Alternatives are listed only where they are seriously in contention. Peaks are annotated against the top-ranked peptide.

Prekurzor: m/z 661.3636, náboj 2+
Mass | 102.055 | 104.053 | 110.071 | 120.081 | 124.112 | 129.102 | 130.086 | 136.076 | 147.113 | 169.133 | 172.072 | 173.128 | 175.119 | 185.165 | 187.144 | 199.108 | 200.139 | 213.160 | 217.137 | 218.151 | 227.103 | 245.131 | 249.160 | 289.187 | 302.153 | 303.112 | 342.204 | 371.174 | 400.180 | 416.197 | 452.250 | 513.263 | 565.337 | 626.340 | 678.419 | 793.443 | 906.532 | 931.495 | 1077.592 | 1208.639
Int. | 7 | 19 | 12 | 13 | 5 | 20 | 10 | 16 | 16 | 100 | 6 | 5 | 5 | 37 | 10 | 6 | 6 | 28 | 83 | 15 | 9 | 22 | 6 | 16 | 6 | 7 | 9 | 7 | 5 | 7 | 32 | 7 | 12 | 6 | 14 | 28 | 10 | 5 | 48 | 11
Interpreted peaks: a2 (217.137); y10 (1077.592); y4 (452.250); y7 (793.443); b2 (245.131); y1-H2O (129.102); imm(M) (104.053); y1 (147.113); y3 (289.187); imm(Y) (136.076); y2 (218.151); y6 (678.419); y5 (565.337); y11 (1208.639); y1-NH3 (130.086); y8 (906.532); int. LDL (342.204); int. MGN (303.112); b4 (416.197); int. GN (172.072); y2-H2O (200.139); b3 (302.153); int. GNLD (400.180)
Peptide: LMGNLDLIYAAK
Conf.: near certain
Next best: none in contention
Modified residues: none | Theoretical neutral mass: 1320.7112 Da | Share of listed intensity explained: 61% | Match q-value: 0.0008 | Taxon: Pseudoramibacter alactolyticus | Precursor neutral mass: 1320.713 Da | Residues the ladder does not order: none

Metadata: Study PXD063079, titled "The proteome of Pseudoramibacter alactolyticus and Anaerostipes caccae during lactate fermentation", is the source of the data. The study's record names Anaerostipes caccae and Pseudoramibacter alactolyticus. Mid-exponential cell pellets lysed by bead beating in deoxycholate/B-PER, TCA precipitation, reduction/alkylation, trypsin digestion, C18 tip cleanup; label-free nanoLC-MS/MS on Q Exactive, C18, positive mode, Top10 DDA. Enzyme used for proteolysis: trypsin. Acquisition: HCD on Q Exactive.